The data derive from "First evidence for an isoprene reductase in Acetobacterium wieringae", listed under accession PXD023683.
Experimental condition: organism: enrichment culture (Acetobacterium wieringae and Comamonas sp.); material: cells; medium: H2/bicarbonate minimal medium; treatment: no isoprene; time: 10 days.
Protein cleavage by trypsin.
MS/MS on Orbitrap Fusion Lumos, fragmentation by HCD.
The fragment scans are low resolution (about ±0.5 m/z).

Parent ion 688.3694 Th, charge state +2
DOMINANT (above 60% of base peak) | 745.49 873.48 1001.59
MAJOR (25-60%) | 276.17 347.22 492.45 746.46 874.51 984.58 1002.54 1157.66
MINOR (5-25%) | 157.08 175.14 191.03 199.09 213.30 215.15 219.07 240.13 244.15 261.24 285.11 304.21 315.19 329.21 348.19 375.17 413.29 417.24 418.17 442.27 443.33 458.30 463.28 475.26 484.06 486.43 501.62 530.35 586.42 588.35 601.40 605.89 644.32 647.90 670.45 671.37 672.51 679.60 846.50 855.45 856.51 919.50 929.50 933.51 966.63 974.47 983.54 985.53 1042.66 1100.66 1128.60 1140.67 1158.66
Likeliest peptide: AFGVQQGSALLER
Match confidence: 99%
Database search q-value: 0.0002
Order not fixed by the main ion series: A1-F2, G7-S8
Fragment matches: 157.08: y1-H2O, 175.14: y1, 191.03: a2, 219.07: b2, 276.17: b3, 304.21: y2, 347.22: a4, 375.17: b4, 417.24: y3, 475.26: a5, 492.45: y9-H2O^2+, 530.35: y4, 601.40: y5, 670.45: y6-H2O or b7-H2O, 679.60: p-H2O^2+, 745.49: y7, 746.46: y7 M+1, 846.50: b9, 855.45: y8-H2O, 856.51: y8-NH3, 873.48: y8, 874.51: y8 M+1, 983.54: y9-H2O, 984.58: y9-NH3, 985.53: y9-NH3 M+1, 1001.59: y9, 1002.54: y9 M+1, 1100.66: y10, 1140.67: y11-NH3, 1157.66: y11, 1158.66: y11 M+1